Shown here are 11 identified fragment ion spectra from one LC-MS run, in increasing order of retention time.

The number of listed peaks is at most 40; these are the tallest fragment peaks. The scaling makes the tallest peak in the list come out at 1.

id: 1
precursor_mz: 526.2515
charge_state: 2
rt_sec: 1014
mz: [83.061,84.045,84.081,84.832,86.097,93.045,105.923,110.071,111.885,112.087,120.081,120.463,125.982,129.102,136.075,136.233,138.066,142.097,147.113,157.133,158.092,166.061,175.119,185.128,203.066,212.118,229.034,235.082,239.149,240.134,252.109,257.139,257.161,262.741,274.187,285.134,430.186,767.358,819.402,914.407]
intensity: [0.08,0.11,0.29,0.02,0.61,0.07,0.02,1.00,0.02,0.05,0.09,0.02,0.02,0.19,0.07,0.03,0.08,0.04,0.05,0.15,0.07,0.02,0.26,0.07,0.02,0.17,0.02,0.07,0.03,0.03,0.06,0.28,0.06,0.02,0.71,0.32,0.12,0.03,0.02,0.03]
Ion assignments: 110.071 = immonium H; 274.187 = y2; 285.134 = b2; 257.139 = a2; 175.119 = y1; 430.186 = b3-H2O; 120.081 = immonium F; 136.075 = immonium Y; 158.092 = y1-NH3; 257.161 = y2-NH3; 112.087 = immonium R-NH3; 767.358 = y6
Shortlist:
1. HFYTNDVR (confidence 90%)
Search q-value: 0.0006
Source protein: Phenylalanine--tRNA ligase alpha subunit (pheS, A0A0B6ANQ7)
Residues: 329-336
Species: Priestia megaterium
Observed mass: 1050.488 Da

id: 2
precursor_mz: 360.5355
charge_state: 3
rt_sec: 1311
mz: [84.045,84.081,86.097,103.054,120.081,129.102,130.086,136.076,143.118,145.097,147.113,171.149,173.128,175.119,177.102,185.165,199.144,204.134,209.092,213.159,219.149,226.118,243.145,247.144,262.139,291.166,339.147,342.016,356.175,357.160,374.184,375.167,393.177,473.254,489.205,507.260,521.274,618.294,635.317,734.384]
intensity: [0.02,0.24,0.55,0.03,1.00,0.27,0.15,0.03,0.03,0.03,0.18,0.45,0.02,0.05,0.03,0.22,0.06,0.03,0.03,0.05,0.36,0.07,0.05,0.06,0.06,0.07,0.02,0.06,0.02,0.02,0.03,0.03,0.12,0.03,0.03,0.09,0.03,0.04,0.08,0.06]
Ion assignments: 120.081 = immonium F; 171.149 = a2; 219.149 = internal VF-CO; 129.102 = y1-H2O; 84.081 = immonium K-NH3; 147.113 = y1; 130.086 = y1-NH3; 393.177 = y3; 635.317 = y5; 247.144 = internal VF; 734.384 = y6; 199.144 = b2; 262.139 = y2; 243.145 = internal NK; 618.294 = y5-NH3; 374.184 = internal NKM; 521.274 = y4; 375.167 = y3-H2O; 473.254 = internal VNKM
Shortlist:
1. VVFVNKMDK (confidence 99%)
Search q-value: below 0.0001
Source protein: Elongation factor G (fusA, A0A0B6ALB8)
Residues: 131-139
Species: Priestia megaterium
Observed mass: 1078.585 Da

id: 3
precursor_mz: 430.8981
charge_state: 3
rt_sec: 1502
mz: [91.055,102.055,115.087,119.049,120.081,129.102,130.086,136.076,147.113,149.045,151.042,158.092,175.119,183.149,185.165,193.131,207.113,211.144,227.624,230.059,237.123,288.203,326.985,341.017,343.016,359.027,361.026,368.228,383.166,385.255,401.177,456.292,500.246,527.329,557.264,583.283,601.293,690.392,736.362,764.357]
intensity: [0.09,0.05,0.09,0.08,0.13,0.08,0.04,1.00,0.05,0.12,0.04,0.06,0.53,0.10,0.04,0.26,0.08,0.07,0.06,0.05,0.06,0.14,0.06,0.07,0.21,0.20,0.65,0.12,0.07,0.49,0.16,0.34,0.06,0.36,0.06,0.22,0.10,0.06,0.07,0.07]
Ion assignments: 136.076 = immonium Y; 175.119 = y1; 385.255 = y3; 527.329 = y5; 456.292 = y4; 193.131 = y3 2+; 583.283 = b5-H2O; 401.177 = b3; 288.203 = y2; 368.228 = y3-NH3; 183.149 = internal PL-CO; 601.293 = b5; 211.144 = internal PL; 736.362 = a6; 764.357 = b6; 383.166 = b3-H2O; 500.246 = b4; 158.092 = y1-NH3; 690.392 = y6; 102.055 = a1
Shortlist:
1. ERDVTYAAPLR (confidence 99%)
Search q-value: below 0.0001
Source protein: DNA-directed RNA polymerase subunit beta (rpoB, A0A0B6AKT8)
Residues: 83-93
Species: Priestia megaterium
Observed mass: 1289.672 Da

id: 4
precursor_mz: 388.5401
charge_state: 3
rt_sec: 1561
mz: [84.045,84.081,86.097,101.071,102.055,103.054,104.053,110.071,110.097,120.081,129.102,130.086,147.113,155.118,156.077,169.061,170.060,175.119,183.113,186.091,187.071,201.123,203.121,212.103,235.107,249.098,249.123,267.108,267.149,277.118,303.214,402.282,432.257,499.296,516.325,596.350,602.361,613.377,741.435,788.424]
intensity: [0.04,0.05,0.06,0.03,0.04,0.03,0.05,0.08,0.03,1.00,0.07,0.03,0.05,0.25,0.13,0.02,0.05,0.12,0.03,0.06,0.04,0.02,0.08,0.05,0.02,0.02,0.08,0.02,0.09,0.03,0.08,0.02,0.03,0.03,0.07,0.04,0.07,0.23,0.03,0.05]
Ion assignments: 120.081 = immonium F; 175.119 = y1; 249.123 = a2; 303.214 = y2; 602.361 = y5; 86.097 = immonium L/I; 788.424 = y7; 84.081 = immonium K-NH3; 102.055 = immonium E; 187.071 = internal GE; 84.045 = immonium E-H2O; 277.118 = b2; 432.257 = y3; 169.061 = internal GE-H2O
Shortlist:
1. FEVGEGIEKR (confidence 99%)
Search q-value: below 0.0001
Source protein: Elongation factor Ts (tsf, A0A0B6AK42)
Residues: 270-279
Species: Priestia megaterium
Observed mass: 1162.598 Da

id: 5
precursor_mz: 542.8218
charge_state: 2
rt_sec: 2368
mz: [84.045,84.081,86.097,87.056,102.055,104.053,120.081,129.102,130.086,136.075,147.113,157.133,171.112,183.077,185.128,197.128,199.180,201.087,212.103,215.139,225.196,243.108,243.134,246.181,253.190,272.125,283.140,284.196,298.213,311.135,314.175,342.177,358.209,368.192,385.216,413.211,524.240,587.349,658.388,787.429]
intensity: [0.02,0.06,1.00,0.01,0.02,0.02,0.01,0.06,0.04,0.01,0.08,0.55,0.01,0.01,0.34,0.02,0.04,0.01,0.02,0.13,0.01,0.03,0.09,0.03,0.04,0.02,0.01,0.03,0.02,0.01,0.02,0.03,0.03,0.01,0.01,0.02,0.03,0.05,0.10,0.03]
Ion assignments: 86.097 = immonium L/I; 157.133 = a2; 185.128 = b2; 215.139 = internal IE-CO; 658.388 = y7; 243.134 = internal IE; 147.113 = y1; 84.081 = immonium K-NH3; 129.102 = y1-H2O; 587.349 = y6; 130.086 = y1-NH3; 246.181 = y2; 243.108 = internal GAN; 787.429 = y8; 342.177 = internal GANV; 298.213 = b3; 84.045 = immonium E-H2O; 102.055 = immonium E; 87.056 = immonium N; 201.087 = internal EA; 183.077 = internal EA-H2O; 385.216 = y8-H2O 2+
Shortlist:
1. ALIEAGANVVK (confidence 99%)
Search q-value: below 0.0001
Source protein: Inosine-5'-monophosphate dehydrogenase (guaB, A0A0B6AHX8)
Residues: 289-299
Species: Priestia megaterium
Observed mass: 1083.629 Da

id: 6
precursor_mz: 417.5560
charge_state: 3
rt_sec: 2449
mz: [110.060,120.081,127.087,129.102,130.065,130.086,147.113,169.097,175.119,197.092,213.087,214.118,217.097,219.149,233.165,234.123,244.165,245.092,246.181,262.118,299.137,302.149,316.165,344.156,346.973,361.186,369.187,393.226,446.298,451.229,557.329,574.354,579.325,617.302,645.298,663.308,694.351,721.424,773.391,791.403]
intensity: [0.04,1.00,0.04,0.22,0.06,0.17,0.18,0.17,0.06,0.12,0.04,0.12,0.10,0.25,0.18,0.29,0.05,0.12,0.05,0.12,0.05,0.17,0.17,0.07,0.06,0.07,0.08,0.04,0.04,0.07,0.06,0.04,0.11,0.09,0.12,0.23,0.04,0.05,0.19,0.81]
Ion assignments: 120.081 = immonium F; 791.403 = y6; 234.123 = internal NF-CO; 129.102 = y1-H2O; 773.391 = y6-H2O; 147.113 = y1; 130.086 = y1-NH3; 645.298 = internal PDRFE; 262.118 = internal NF; 214.118 = b2; 197.092 = b2-NH3; 579.325 = y4; 369.187 = internal PDR; 361.186 = b3; 344.156 = b3-NH3; 694.351 = y5; 213.087 = internal PD
Shortlist:
1. VNFVPDRFEK (confidence 99%)
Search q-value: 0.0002
Source protein: Valine--tRNA ligase (valS, A0A0B6APW8)
Residues: 385-394
Species: Priestia megaterium
Observed mass: 1249.646 Da

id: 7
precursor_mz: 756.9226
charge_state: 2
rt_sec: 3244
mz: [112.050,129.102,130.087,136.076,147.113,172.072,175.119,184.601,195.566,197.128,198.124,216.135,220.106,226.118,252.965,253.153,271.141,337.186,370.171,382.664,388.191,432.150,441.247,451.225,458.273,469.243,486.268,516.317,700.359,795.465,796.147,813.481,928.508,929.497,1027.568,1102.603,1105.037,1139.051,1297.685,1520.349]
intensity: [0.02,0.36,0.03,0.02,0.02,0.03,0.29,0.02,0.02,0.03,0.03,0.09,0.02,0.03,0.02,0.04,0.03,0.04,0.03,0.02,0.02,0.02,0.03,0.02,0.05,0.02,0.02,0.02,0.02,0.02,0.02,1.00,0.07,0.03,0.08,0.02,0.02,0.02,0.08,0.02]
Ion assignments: 813.481 = y7; 175.119 = y1; 216.135 = b2; 1027.568 = y9; 928.508 = y8; 458.273 = a5; 198.124 = b2-H2O; 172.072 = internal GN; 370.171 = b4-NH3; 271.141 = internal GNV; 197.128 = internal PV; 700.359 = b7; 469.243 = b5-NH3; 516.317 = y4; 795.465 = y7-H2O; 486.268 = b5
Shortlist:
1. SKGNVVDPVTLIDR (confidence 85%)
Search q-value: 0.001
Source protein: Methionine--tRNA ligase (metG, A0A0B6AGZ0)
Residues: 314-327
Species: Priestia megaterium
Observed mass: 1511.831 Da

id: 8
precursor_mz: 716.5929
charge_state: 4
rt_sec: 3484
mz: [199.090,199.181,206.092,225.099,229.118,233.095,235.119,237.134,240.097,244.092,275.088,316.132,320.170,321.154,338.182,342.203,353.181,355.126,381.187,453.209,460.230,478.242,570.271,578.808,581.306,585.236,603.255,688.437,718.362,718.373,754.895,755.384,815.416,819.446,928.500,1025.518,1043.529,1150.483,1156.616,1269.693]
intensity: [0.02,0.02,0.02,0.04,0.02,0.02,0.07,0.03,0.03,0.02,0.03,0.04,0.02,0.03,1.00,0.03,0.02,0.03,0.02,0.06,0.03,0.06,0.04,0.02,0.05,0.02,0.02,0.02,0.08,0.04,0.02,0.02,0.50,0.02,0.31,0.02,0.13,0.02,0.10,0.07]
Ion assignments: 338.182 = y2; 815.416 = y6; 928.500 = y7; 1043.529 = y8; 1156.616 = y9; 718.362 = y5; 235.119 = internal PH; 1269.693 = y10; 453.209 = y3; 478.242 = internal PHKD; 581.306 = y4; 225.099 = internal HS; 321.154 = y2-NH3; 342.203 = internal ILD; 237.134 = internal VH; 578.808 = y9 2+; 229.118 = internal LD; 233.095 = internal MT; 244.092 = internal DQ; 754.895 = y12-NH3 2+; 1025.518 = y8-H2O; 320.170 = y2-H2O; 381.187 = internal HKD
Shortlist:
1. GMMTTVHSYTNDQQILDLPHKDYR (confidence 90%)
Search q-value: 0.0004
Source protein: Glyceraldehyde-3-phosphate dehydrogenase (gap, A0AAX6BS42)
Residues: 173-196
Species: Priestia megaterium
Observed mass: 2862.342 Da

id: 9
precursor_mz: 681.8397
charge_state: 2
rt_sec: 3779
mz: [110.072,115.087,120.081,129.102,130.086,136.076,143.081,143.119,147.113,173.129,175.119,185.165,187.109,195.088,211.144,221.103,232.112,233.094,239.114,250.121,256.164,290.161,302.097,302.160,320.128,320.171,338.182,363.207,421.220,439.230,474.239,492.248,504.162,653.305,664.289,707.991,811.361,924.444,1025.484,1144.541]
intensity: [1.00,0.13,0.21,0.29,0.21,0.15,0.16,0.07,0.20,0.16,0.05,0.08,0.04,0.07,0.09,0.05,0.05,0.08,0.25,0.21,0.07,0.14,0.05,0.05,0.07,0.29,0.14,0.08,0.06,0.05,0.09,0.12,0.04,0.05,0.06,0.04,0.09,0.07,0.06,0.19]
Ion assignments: 110.072 = immonium H; 129.102 = y1-H2O; 320.171 = b3-H2O; 239.114 = internal HT; 120.081 = immonium F; 130.086 = y1-NH3; 250.121 = y2; 147.113 = y1; 1144.541 = y10-H2O; 173.129 = a2; 338.182 = b3; 492.248 = y4; 811.361 = y7; 474.239 = y4-H2O; 363.207 = y3; 233.094 = y2-NH3; 924.444 = y8; 421.220 = b4-H2O; 664.289 = y6; 1025.484 = y9; 232.112 = y2-H2O; 439.230 = b4; 221.103 = internal HT-H2O; 302.097 = internal GDE
Shortlist:
1. SLHTLFGDELCK (confidence 99%)
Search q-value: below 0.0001
Source protein: Albumin (ALB, P02769)
Residues: 89-100
Species: Bos taurus
Observed mass: 1361.665 Da

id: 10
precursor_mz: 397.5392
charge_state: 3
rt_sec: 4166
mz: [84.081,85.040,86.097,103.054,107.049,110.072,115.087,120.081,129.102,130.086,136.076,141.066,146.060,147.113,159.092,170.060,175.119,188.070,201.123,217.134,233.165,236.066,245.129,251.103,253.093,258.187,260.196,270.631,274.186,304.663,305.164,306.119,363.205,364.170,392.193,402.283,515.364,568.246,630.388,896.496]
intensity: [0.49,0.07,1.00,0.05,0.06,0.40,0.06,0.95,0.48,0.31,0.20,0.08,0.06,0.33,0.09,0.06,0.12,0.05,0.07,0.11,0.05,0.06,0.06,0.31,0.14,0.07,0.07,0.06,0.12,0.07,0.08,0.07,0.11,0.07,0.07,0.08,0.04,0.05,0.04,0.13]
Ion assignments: 86.097 = immonium L/I; 120.081 = immonium F; 84.081 = immonium K-NH3; 129.102 = y1-H2O; 110.072 = immonium H; 147.113 = y1; 130.086 = y1-NH3; 253.093 = internal DH; 217.134 = internal PF-CO; 363.205 = y3; 260.196 = y2; 306.119 = b3-H2O; 364.170 = internal LFC; 245.129 = internal PF; 568.246 = b5
Shortlist:
1. ADHPFLFCIK (confidence 90%)
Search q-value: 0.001
Source protein: Ovalbumin (SERPINB14, P01012)
Residues: 361-370
Species: Gallus gallus
Observed mass: 1189.596 Da

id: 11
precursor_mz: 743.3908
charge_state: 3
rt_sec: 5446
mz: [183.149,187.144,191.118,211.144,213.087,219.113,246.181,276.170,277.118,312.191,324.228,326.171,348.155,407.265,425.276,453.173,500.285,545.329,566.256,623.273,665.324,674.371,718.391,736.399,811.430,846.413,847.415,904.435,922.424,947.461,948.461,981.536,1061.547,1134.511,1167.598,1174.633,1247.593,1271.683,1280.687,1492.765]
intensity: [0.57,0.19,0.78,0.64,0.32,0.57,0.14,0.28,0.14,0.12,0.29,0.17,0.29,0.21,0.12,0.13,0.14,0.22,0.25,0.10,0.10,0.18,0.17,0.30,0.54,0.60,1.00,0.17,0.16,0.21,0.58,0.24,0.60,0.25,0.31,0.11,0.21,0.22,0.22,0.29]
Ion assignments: 191.118 = a2; 211.144 = internal LP; 183.149 = internal LP-CO; 219.113 = b2; 811.430 = y7; 213.087 = internal PD; 1167.598 = y11; 736.399 = b6; 348.155 = b3; 1492.765 = y14; 276.170 = internal FK; 981.536 = y9; 1280.687 = y12; 545.329 = y5; 674.371 = y6; 326.171 = internal LPD; 718.391 = b6-H2O; 246.181 = y2; 277.118 = internal FE; 453.173 = internal HEGE
Shortlist:
1. AFEFKLPDIGEGIHEGEIVK (confidence 99%)
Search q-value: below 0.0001
Source protein: Dihydrolipoamide acetyltransferase component of pyruvate dehydrogenase complex (pdhC, A0A0B6AUJ8)
Residues: 2-21
Species: Priestia megaterium
Observed mass: 2227.151 Da

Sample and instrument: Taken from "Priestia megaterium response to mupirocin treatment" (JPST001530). Organism: Priestia megaterium NBRC 15308 = ATCC 14581. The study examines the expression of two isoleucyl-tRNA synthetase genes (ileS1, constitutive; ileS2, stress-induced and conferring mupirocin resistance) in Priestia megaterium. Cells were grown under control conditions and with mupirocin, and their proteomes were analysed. Recorded for this sample: strain: NBRC 15308 (ATCC 14581). Enzyme used for proteolysis: trypsin. Note that the instrument was Q Exactive.